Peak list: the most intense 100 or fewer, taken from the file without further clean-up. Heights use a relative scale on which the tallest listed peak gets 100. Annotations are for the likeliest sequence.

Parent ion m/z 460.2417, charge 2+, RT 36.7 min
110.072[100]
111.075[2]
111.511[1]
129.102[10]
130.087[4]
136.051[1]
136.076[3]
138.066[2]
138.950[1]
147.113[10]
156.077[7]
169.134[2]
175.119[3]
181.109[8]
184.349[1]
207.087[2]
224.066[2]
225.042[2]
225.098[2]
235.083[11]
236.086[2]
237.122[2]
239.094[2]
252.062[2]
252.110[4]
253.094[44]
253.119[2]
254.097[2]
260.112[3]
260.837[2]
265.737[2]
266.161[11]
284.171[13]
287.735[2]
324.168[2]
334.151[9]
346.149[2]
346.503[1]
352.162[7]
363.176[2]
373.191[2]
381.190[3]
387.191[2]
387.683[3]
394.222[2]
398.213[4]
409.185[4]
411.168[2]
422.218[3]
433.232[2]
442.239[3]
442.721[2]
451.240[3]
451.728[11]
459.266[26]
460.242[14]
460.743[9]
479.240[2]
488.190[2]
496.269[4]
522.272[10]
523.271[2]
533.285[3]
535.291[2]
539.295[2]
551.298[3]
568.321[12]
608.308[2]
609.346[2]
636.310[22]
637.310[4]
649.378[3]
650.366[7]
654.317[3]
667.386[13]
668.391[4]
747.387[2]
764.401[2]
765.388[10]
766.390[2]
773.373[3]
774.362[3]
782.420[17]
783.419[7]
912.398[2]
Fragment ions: [(147.113, "y1 +K"), (284.171, "y2 +H"), (398.213, "y3 +N"), (568.321, "y5 +GL"), (667.386, "y6 +V"), (782.420, "y7 +D"), (253.094, "b2 +HD"), (352.162, "b3 +V"), (409.185, "b4 +G"), (522.272, "b5 +L"), (636.310, "b6 +N"), (773.373, "b7 +H"), (387.191, "b7++"), (129.102, "y1-H2O"), (130.087, "y1-NH3"), (266.161, "y2-H2O"), (381.190, "y3-NH3"), (551.298, "y5-NH3"), (650.366, "y6-NH3"), (764.401, "y7-H2O"), (765.388, "y7-NH3"), (235.083, "b2-H2O"), (334.151, "b3-H2O"), (225.098, "a2"), (324.168, "a3"), (451.240, "p-H2O++"), (451.728, "p-NH3++"), (460.242, "p++"), (252.110, "NH internal"), (422.218, "GLNH internal"), (110.072, "immonium H"), (111.075, "immonium H iso1"), (236.086, "b2-H2O iso1"), (254.097, "b2 iso1"), (460.743, "p++ iso1"), (523.271, "b5 iso1"), (637.310, "b6 iso1"), (668.391, "y6 iso1"), (766.390, "y7-NH3 iso1"), (783.419, "y7 iso1")]
Peptide matches:
#1 HDVGLNHK 99%
PTMs: none; Formula: C39H62N14O12; Calculated mass: 918.4672 Da; Precursor error: +1.8 ppm; Protein: Protein NDRG4 (NDRG4, Q9ULP0); Location: 37-44; Neutral mass: 918.469 Da; Residues whose order the peaks leave open: none

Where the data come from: The sample was obtained from Homo sapiens. Fragmented using HCD.